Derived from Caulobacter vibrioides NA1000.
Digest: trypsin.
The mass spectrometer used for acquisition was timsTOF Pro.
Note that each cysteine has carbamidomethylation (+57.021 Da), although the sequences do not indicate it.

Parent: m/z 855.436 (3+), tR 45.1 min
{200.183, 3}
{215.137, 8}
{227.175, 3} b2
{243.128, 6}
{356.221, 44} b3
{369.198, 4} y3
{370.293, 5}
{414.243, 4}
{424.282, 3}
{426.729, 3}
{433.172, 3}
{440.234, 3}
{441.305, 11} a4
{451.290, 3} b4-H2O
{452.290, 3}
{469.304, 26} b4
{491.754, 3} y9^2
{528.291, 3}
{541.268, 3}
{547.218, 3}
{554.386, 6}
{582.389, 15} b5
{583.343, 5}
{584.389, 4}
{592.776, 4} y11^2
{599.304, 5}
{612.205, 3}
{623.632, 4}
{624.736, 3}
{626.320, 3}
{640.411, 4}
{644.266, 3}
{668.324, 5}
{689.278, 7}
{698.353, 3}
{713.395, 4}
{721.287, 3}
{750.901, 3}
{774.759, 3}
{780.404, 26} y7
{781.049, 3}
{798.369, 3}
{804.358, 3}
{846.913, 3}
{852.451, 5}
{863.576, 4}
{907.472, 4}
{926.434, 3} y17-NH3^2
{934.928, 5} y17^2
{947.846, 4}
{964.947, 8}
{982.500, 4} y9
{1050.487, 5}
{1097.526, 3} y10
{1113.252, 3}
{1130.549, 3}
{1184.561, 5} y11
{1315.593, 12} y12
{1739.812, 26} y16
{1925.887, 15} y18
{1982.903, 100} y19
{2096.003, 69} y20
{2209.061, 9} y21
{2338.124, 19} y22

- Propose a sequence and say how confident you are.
  LLELLGGEPDLVMSDMAPNTVGHR
Reliability: very high, 99%

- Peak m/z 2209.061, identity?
  Ion: y21. m/z: 2209.061. Corresponds to the last 21 residues (LLGGEPDLVMSDMAPNTVGHR), charge 1+.

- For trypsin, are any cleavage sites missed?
  No missed sites.